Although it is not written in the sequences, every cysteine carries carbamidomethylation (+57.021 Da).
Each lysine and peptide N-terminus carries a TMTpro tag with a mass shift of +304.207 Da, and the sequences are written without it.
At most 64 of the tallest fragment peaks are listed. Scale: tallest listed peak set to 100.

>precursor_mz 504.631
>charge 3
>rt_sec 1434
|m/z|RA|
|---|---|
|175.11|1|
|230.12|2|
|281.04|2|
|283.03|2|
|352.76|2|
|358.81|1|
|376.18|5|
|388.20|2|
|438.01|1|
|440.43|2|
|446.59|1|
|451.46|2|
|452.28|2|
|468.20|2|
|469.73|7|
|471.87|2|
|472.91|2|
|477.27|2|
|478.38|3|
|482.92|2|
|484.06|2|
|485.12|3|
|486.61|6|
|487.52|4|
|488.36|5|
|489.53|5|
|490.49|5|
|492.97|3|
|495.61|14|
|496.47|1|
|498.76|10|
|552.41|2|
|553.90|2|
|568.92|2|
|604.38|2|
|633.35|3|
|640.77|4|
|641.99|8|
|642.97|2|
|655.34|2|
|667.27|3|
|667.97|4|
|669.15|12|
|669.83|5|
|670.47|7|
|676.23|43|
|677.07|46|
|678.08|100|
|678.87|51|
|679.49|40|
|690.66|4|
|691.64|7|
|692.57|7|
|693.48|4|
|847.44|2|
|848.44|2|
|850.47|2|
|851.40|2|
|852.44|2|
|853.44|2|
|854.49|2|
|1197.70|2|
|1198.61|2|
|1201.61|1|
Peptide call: AEQTGNKR - 0.80
Annotation: y5²⁺ = 440.43, y7²⁺ = 568.92, b1 = 376.18, b3 = 633.35, b7²⁺ = 669.15, y6-H2O²⁺ = 495.61, precursor-H2O³⁺ = 498.76

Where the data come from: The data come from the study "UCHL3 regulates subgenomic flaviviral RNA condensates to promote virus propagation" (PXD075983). The sample comes from Homo sapiens. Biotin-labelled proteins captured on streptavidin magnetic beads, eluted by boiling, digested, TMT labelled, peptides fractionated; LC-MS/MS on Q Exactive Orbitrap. Experimental condition: strain: HEK293; material: streptavidin pulldown of cell lysate; extract: biotinylated proteins (BASU proximity labelling, streptavidin enrichment); mixed conditions: ZIKV sfRNA-BoxB or control RNA motif, Zika virus or mock infection. Enzyme used for proteolysis: trypsin. Instrument: Q Exactive HF, CID. Expect fragment mass errors of up to 0.5 m/z.